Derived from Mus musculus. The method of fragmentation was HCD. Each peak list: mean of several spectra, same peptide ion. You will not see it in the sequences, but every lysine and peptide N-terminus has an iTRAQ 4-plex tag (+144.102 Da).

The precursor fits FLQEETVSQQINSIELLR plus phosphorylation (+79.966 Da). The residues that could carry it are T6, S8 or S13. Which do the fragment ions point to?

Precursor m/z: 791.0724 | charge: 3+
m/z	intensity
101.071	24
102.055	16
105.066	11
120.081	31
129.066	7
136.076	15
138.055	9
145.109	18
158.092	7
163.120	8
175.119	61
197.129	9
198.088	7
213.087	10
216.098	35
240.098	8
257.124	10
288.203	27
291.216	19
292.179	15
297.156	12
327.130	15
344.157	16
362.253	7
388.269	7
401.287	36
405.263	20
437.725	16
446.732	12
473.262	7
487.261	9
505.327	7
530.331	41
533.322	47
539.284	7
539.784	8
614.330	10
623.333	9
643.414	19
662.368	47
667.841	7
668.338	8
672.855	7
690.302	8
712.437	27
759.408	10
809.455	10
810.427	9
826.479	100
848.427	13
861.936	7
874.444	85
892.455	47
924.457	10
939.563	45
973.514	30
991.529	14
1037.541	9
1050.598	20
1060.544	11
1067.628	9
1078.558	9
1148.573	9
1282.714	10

The observation of y7 at 924.457, y8 at 1037.541 and b8 at 1078.558 is consistent with S13 and inconsistent with S8. What is seen for b6 at 892.455, y7 at 924.457 and y8 at 1037.541 fits S13 and does not fit T6. It is on S13, making the peptide FLQEETVSQQINS[Phospho]IELLR.

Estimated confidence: confident, 99%
Explained peaks: 101.07: imm. Q, 102.06: imm. E, 120.08: imm. F, 145.11: cleaved tag, 158.09: y1-NH3, 175.12: y1, 198.09: SQ-H2O internal, 216.10: SQ internal, 257.12: QQ internal, 288.20: y2, 292.18: b1, 344.16: SQQ internal, 401.29: y3, 405.26: b2, 505.33: a3, 530.33: y4, 533.32: b3, 643.41: y5, 662.37: b4, 712.44: y6-H3PO4, 826.48: y7-H3PO4, 874.44: b6-H2O, 892.46: b6, 924.46: y7, 939.56: y8-H3PO4, 973.51: b7-H2O, 991.53: b7, 1037.54: y8, 1060.54: b8-H2O, 1067.63: y9-H3PO4, 1078.56: b8, 1148.57: y9-NH3, 1282.71: y11-H3PO4